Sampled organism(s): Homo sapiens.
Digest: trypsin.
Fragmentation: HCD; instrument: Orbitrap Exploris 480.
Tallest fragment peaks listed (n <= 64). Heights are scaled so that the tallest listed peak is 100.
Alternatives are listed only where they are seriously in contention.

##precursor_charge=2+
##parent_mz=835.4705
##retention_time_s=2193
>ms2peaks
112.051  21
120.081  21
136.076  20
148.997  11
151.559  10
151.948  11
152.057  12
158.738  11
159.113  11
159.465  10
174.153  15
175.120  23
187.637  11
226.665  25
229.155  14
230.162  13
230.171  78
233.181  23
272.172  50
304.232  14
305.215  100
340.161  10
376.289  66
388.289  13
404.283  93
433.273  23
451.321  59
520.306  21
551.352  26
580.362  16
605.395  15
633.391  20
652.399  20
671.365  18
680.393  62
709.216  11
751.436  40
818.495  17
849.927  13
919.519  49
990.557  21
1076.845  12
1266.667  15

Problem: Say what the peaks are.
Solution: 451.321 y1; 580.362 y2; 919.519 y5; 990.557 y6; 1266.667 y8; 404.283 b1; 551.352 b2; 680.393 b3; 751.436 b4; 376.289 a1; 652.399 a3; 340.161 PNQ internal; 120.081 imm. F; 305.215 intact tag

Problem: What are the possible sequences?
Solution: {"[+304.2071]-VFEAPNQEK[+304.2071]": "99%"}